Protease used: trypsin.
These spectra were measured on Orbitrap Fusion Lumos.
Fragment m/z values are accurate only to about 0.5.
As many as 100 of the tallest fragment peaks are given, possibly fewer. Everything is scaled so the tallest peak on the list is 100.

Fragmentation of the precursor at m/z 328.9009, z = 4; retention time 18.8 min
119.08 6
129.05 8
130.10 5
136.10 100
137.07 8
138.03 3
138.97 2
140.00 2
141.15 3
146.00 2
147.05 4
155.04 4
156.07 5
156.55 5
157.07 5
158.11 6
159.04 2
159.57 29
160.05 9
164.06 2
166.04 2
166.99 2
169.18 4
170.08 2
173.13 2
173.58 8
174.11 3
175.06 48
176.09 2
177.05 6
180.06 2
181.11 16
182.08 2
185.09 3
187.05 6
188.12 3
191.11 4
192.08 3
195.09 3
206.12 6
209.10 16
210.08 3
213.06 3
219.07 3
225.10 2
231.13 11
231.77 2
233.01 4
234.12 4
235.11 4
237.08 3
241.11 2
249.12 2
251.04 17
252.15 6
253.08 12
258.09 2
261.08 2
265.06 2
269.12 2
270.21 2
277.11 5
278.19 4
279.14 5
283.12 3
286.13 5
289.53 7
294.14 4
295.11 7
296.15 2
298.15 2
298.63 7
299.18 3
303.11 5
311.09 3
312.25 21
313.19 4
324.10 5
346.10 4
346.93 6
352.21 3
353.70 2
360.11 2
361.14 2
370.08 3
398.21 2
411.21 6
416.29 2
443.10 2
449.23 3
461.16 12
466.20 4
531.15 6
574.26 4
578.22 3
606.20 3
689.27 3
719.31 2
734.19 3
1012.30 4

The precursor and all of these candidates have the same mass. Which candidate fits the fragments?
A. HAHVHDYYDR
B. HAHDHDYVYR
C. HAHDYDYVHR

Final answer: C, HAHDYDYVHR.

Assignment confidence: near certain
Fragment annotation: Y immonium = 136.10, y1 = 175.06, a2 = 181.11, b2-H2O = 191.11, b2 = 209.10, b4++ = 231.13, y2 = 312.25, b3 = 346.10, y3 = 411.21, b4 = 461.16, y4 = 574.26, y5 = 689.27